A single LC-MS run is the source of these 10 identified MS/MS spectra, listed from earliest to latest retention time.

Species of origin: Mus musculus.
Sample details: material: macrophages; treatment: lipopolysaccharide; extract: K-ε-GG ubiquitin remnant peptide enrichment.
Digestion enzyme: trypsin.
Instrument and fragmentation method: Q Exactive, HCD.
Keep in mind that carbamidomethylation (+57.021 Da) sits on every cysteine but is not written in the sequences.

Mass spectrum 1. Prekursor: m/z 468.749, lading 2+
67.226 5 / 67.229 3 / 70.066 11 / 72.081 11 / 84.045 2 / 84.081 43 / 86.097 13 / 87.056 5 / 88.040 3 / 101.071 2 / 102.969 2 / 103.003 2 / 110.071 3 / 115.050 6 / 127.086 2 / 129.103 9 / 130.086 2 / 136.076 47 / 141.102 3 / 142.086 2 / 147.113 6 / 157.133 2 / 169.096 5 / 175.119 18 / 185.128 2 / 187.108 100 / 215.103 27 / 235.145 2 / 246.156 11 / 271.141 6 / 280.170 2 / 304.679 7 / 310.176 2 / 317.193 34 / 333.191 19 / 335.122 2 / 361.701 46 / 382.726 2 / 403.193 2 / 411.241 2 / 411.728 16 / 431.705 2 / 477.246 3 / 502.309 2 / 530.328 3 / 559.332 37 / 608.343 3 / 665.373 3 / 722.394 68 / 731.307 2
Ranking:
- DVYK(+114.04)AAR [99%]
Mods: a diglycine remnant of ubiquitin on K4 | Elemental formula: C40H65N13O13 | Order not shown by the fragments: D1-V2
Fragment annotation:
* 72.081 = imm. V
* 88.040 = a1
* 136.076 = imm. Y
* 175.119 = y1
* 187.108 = a2
* 215.103 = b2
* 246.156 = y2
* 280.170 = y4++
* 317.193 = y3
* 361.701 = y5++
* 477.246 = int. YK(+114.04)A
* 559.332 = y4
* 722.394 = y5

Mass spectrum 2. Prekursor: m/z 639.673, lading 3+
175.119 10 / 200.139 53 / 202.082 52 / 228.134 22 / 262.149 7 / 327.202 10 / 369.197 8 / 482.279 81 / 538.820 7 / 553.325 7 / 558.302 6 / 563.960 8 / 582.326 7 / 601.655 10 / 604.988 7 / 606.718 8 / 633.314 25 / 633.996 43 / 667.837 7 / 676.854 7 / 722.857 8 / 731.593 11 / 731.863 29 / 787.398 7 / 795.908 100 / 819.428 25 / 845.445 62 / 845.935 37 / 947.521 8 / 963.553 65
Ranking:
- NLVKEEQEKSEK(+114.04)VSR [95%]
Mods: a diglycine remnant of ubiquitin on K12 | Elemental formula: C79H137N25O30 | Order not shown by the fragments: E5-E8, S10-V13
Fragment annotation:
* 175.119 = y1
* 200.139 = a2
* 228.134 = b2
* 262.149 = y2
* 327.202 = b3
* 563.960 = y13+++
* 601.655 = y14+++
* 633.996 = p-NH3+++
* 722.857 = y11-H2O++
* 731.863 = y11++
* 787.398 = y12-NH3++
* 795.908 = y12++
* 819.428 = y6
* 845.445 = y13++
* 947.521 = y7

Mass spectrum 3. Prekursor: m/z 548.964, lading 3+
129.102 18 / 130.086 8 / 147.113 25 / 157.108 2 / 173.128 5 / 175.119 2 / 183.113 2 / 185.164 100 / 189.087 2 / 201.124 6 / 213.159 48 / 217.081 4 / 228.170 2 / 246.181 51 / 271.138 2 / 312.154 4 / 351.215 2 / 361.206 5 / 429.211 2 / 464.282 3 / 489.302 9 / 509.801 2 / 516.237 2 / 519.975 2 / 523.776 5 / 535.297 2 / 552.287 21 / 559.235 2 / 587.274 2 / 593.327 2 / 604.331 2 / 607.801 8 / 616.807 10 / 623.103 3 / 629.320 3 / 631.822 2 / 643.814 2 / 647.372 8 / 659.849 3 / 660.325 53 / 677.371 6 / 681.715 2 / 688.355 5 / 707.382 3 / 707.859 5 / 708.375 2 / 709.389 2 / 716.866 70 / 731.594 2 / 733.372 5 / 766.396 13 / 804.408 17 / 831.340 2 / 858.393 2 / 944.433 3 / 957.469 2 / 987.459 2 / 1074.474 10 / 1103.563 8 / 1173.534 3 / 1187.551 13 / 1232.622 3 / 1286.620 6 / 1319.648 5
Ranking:
- LVISEGK(+114.04)AEDKDVK [99%]
Mods: a diglycine remnant of ubiquitin on K7 | Elemental formula: C70H121N19O26 | Order not shown by the fragments: none
Fragment annotation:
* 129.102 = y1-H2O
* 130.086 = y1-NH3
* 147.113 = y1
* 173.128 = int. IS-CO
* 183.113 = int. IS-H2O
* 185.164 = a2
* 189.087 = int. SE-CO
* 201.124 = int. IS
* 213.159 = b2
* 217.081 = int. SE
* 228.170 = y2-H2O
* 246.181 = y2
* 361.206 = y3
* 429.211 = int. EGK(+114.04)
* 489.302 = y4
* 516.237 = int. SEGK(+114.04)
* 523.776 = y8++
* 552.287 = y9++
* 604.331 = y5
* 607.801 = y10-H2O++
* 616.807 = y10++
* 660.325 = y11++
* 707.859 = y12-H2O++
* 716.866 = y12++
* 733.372 = y6
* 766.396 = y13++
* 804.408 = y7
* 1103.563 = y9
* 1319.648 = y11

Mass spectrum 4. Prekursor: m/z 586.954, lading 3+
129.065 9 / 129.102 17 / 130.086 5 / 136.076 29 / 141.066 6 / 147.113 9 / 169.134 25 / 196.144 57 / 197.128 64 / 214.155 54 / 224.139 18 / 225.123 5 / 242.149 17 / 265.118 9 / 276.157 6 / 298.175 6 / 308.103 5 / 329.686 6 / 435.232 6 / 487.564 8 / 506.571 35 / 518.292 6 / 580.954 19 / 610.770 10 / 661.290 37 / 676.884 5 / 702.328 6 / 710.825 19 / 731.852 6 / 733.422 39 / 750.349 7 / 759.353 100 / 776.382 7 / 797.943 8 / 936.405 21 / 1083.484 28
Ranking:
- QLPVTHFCEEK(+114.04)EK [99%]
Mods: a diglycine remnant of ubiquitin on K11 | Elemental formula: C76H119N21O25S | Order not shown by the fragments: Q1-L2
Fragment annotation:
* 129.102 = y1-H2O
* 130.086 = y1-NH3
* 147.113 = y1
* 169.134 = int. PV-CO
* 197.128 = int. PV
* 214.155 = a2
* 224.139 = b2-H2O
* 225.123 = b2-NH3
* 242.149 = b2
* 276.157 = y2
* 298.175 = int. PVT
* 308.103 = int. FC
* 329.686 = b6-H2O++
* 435.232 = int. PVTH
* 506.571 = y11+++
* 518.292 = y3
* 580.954 = p-H2O+++
* 610.770 = y8++
* 661.290 = y9++
* 710.825 = y10++
* 750.349 = y11-H2O++
* 759.353 = y11++
* 776.382 = y5
* 936.405 = y6
* 1083.484 = y7

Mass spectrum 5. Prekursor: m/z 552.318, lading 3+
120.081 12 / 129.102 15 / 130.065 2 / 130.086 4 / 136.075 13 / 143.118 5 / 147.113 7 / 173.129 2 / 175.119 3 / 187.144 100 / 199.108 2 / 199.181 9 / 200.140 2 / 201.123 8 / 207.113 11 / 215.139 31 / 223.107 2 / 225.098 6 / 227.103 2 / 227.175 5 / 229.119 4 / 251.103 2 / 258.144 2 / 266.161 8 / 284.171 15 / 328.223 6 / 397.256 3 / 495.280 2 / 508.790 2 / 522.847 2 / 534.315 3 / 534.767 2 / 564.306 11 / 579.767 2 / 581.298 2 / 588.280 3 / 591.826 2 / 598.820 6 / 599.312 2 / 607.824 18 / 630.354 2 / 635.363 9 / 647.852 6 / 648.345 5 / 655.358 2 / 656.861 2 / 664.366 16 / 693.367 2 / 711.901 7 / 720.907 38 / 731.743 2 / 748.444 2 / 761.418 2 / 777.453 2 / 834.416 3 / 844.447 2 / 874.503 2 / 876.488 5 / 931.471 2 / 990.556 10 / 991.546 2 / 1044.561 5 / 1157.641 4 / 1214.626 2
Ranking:
- TLLLSHNQITHIHK [99%]
Mods: none | Elemental formula: C74H123N23O20 | Order not shown by the fragments: N7-Q8
Fragment annotation:
* 129.102 = y1-H2O
* 130.086 = y1-NH3
* 147.113 = y1
* 173.129 = int. LS-CO
* 187.144 = a2
* 199.181 = int. LL-CO
* 201.123 = int. LS
* 215.139 = b2
* 225.098 = int. SH
* 227.175 = int. LL
* 266.161 = y2-H2O
* 284.171 = y2
* 328.223 = b3
* 397.256 = y3
* 534.315 = y4
* 564.306 = y9++
* 598.820 = y10-H2O++
* 599.312 = y10-NH3++
* 607.824 = y10++
* 635.363 = y5
* 655.358 = y11-H2O++
* 664.366 = y11++
* 711.901 = y12-H2O++
* 720.907 = y12++
* 748.444 = y6
* 777.453 = y13++
* 990.556 = y8
* 1214.626 = y10

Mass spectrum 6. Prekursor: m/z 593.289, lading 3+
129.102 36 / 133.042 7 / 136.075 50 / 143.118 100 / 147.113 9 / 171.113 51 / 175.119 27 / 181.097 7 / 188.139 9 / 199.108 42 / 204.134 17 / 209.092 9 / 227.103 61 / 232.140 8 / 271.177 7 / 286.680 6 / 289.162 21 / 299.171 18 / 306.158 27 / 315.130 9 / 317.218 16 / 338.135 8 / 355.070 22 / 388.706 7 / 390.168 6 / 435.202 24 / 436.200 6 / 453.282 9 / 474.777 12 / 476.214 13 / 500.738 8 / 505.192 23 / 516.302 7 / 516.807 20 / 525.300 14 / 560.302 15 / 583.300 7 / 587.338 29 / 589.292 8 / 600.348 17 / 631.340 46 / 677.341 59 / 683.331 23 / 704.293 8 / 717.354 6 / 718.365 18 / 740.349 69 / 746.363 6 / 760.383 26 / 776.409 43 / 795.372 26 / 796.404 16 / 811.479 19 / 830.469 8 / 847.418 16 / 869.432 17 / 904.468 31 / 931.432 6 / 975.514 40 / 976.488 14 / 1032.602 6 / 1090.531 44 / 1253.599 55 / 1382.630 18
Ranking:
- GLQPEYDAQVK(+114.04)EMR [99%]
Mods: a diglycine remnant of ubiquitin on K11 | Elemental formula: C75H120N22O26S | Order not shown by the fragments: G1-L2
Fragment annotation:
* 136.075 = imm. Y
* 143.118 = a2
* 171.113 = b2
* 175.119 = y1
* 199.108 = int. PE-CO
* 209.092 = int. PE-H2O
* 227.103 = int. PE
* 271.177 = a3
* 299.171 = b3
* 306.158 = y2
* 315.130 = int. DAQ
* 388.706 = y5++
* 390.168 = int. PEY
* 435.202 = y3
* 505.192 = int. PEYD
* 677.341 = y4
* 704.293 = int. PEYDAQ
* 740.349 = y11++
* 776.409 = y5
* 795.372 = y12-H2O++
* 904.468 = y6
* 975.514 = y7
* 1090.531 = y8
* 1253.599 = y9
* 1382.630 = y10

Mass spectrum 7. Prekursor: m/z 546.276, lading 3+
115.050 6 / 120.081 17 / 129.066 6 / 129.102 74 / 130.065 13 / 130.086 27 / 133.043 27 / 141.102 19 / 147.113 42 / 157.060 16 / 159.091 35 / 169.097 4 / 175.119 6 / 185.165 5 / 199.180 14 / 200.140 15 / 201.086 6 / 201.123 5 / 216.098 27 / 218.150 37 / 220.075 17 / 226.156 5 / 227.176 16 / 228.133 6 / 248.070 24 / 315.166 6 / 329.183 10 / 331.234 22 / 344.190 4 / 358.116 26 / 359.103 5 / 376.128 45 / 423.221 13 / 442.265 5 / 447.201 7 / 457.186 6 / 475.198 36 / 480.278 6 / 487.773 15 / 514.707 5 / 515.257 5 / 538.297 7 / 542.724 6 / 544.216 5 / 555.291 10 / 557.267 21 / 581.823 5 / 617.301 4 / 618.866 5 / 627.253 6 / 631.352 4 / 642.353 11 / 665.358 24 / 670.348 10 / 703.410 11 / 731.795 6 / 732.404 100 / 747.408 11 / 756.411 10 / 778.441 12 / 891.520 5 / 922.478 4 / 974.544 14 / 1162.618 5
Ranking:
- CSQVSTK(+114.04)WSQLAK [99%]
Mods: a diglycine remnant of ubiquitin on K7 | Elemental formula: C69H113N21O23S | Order not shown by the fragments: C1-S2, W8-Q10
Fragment annotation:
* 129.102 = y1-H2O
* 130.086 = y1-NH3
* 133.043 = a1
* 147.113 = y1
* 159.091 = imm. W
* 200.140 = y2-H2O
* 201.123 = y2-NH3
* 216.098 = int. SQ
* 218.150 = y2
* 220.075 = a2
* 228.133 = int. QV
* 248.070 = b2
* 315.166 = int. SQV
* 329.183 = int. SQL
* 331.234 = y3
* 344.190 = int. TK(+114.04)
* 358.116 = b3-H2O
* 359.103 = b3-NH3
* 376.128 = b3
* 442.265 = y4-NH3
* 447.201 = a4
* 457.186 = b4-H2O
* 475.198 = b4
* 487.773 = y7++
* 515.257 = int. WSQL
* 538.297 = y8++
* 544.216 = b5-H2O
* 617.301 = int. STK(+114.04)W
* 631.352 = y10++
* 732.404 = y6
* 974.544 = y7
* 1162.618 = y9

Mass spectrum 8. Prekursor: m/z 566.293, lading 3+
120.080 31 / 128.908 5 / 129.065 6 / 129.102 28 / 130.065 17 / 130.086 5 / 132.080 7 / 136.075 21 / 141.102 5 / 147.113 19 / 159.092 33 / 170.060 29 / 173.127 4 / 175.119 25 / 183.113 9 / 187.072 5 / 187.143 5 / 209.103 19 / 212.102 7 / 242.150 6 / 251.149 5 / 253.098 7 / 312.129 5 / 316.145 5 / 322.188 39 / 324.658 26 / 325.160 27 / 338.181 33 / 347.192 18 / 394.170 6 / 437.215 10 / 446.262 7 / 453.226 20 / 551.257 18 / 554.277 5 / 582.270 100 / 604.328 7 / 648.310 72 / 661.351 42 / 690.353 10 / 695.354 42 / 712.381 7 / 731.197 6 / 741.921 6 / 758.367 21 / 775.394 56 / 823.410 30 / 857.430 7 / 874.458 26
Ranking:
- AHLMEIQVNGGTVAEK [99%]
Mods: none | Elemental formula: C72H121N21O24S | Order not shown by the fragments: A1-H2, G11-T12, A14-E15
Fragment annotation:
* 129.102 = y1-H2O
* 130.086 = y1-NH3
* 147.113 = y1
* 209.103 = b2
* 242.150 = int. IQ
* 251.149 = int. HL
* 322.188 = b3
* 347.192 = y3
* 446.262 = y4
* 453.226 = b4
* 554.277 = a5
* 582.270 = b5
* 604.328 = y6
* 661.351 = y7
* 695.354 = b6
* 758.367 = y8-NH3
* 775.394 = y8
* 823.410 = b7
* 857.430 = y9-NH3
* 874.458 = y9

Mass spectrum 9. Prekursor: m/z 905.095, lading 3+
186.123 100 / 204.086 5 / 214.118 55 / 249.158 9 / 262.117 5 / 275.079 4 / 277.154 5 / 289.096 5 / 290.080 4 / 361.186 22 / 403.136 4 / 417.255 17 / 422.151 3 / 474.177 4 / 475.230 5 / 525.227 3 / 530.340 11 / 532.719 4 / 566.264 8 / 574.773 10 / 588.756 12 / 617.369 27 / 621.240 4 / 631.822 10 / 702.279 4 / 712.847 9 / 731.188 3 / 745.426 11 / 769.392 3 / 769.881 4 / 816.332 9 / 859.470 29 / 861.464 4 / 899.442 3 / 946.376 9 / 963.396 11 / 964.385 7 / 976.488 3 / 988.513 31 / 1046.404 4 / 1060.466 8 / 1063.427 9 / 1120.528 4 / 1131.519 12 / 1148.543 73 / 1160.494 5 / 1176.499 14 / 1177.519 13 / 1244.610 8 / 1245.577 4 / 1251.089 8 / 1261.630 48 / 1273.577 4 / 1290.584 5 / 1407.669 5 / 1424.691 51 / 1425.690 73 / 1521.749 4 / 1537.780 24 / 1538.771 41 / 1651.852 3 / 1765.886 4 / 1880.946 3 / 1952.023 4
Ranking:
- NVFNCQADNILYICENQSLK(+114.04)R [99%]
Mods: a diglycine remnant of ubiquitin on K20 | Elemental formula: C114H181N35O38S2 | Order not shown by the fragments: N1-V2, C5-N9, K20-R21
Fragment annotation:
* 186.123 = a2
* 214.118 = b2
* 249.158 = int. LY-CO
* 262.117 = int. FN
* 275.079 = int. NC
* 277.154 = int. LY
* 289.096 = int. CQ
* 290.080 = int. CE
* 361.186 = b3
* 403.136 = int. NCQ
* 417.255 = y2
* 474.177 = int. NCQA
* 475.230 = b4
* 530.340 = y3
* 566.264 = y8-NH3++
* 574.773 = y8++
* 617.369 = y4
* 712.847 = y10++
* 745.426 = y5
* 769.392 = y11++
* 816.332 = b7-H2O
* 859.470 = y6
* 988.513 = y7
* 1046.404 = b9-NH3
* 1063.427 = b9
* 1131.519 = y8-NH3
* 1148.543 = y8
* 1176.499 = b10
* 1244.610 = y9-NH3
* 1261.630 = y9
* 1407.669 = y10-NH3
* 1424.691 = y10
* 1425.690 = y10 isotope
* 1537.780 = y11
* 1538.771 = y11 isotope

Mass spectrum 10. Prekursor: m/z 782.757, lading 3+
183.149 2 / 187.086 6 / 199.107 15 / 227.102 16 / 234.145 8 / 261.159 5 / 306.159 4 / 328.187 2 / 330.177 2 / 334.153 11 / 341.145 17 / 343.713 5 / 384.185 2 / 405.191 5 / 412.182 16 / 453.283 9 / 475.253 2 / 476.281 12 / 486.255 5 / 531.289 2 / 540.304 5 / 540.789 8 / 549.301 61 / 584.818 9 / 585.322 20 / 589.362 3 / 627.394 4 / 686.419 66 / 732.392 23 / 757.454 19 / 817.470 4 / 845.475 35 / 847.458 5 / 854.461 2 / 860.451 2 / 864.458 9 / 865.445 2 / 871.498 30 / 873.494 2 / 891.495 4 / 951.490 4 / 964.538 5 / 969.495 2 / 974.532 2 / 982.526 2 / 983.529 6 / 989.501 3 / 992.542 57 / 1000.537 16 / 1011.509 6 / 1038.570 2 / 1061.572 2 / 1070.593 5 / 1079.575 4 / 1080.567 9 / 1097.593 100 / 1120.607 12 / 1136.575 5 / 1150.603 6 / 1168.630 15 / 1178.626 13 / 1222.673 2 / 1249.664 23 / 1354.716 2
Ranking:
- KEDLVFIFWAPENAPLK(+114.04)SK [98%]
Mods: a diglycine remnant of ubiquitin on K17 | Elemental formula: C111H168N26O30 | Order not shown by the fragments: K1-D3, S18-K19
Fragment annotation:
* 187.086 = b3++
* 199.107 = int. PE-CO
* 227.102 = int. PE
* 234.145 = y2
* 261.159 = int. FI
* 306.159 = int. FW-CO
* 328.187 = int. DLV
* 330.177 = int. K(+114.04)S
* 334.153 = int. FW
* 341.145 = int. PEN
* 343.713 = y5++
* 405.191 = int. FWA
* 412.182 = int. APEN
* 453.283 = int. PLK(+114.04)
* 475.253 = int. DLVF
* 476.281 = y3
* 486.255 = b4
* 540.789 = y9-NH3++
* 549.301 = y9++
* 584.818 = y10++
* 585.322 = b5
* 589.362 = y4
* 686.419 = y5
* 732.392 = b6
* 757.454 = y6
* 845.475 = b7
* 871.498 = y7
* 974.532 = b8-H2O
* 982.526 = y8-H2O
* 992.542 = b8
* 1000.537 = y8
* 1079.575 = y9-H2O
* 1080.567 = y9-NH3
* 1097.593 = y9
* 1168.630 = y10
* 1178.626 = b9
* 1249.664 = b10
* 1354.716 = y11